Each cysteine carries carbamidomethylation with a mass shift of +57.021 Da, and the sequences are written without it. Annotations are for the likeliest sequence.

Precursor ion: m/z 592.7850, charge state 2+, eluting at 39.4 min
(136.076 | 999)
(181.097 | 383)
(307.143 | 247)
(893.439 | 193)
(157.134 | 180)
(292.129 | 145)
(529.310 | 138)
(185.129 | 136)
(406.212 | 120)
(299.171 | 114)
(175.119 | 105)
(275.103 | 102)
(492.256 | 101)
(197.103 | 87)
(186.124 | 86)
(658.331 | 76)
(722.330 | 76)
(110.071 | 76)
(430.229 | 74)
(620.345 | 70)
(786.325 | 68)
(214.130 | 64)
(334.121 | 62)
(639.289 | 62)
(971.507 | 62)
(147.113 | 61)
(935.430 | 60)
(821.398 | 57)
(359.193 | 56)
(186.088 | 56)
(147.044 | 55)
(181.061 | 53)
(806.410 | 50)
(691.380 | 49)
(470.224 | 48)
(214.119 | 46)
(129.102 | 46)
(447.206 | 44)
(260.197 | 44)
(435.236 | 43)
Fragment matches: 147.113 = y1, 307.143 = y2, 406.212 = y3, 620.345 = y5, 691.380 = y6, 806.410 = y7, 893.439 = y8, 292.129 = b2, 129.102 = y1-H2O, 275.103 = b2-NH3, 136.076 = imm Y
Best hit: YQSN[Deamidated]ATLVCK
Confidence in the match: 0.99
Modified residues: deamidation on N4 | Calculated monoisotopic mass: 1183.5543 Da | Precursor error: +0.9 ppm | Share of listed intensity explained: 45% | Cleavages seen: 7 of 9 | Protein: Titin (TTN, Q8WZ42) | Measured neutral mass: 1183.555 Da | Order not shown by the fragments: Y1-Q2, T6-L7

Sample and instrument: Sample origin: Homo sapiens. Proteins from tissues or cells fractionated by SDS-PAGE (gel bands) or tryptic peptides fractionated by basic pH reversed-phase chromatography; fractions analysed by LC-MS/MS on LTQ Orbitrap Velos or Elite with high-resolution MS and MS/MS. The sample: clinical group: histologically normal; time: adult; material: heart; extract: basic reversed-phase peptide fractionation; method: basic reversed-phase fractionation, LTQ Orbitrap Elite; fraction: 19. Digest: trypsin. Acquired with HCD fragmentation.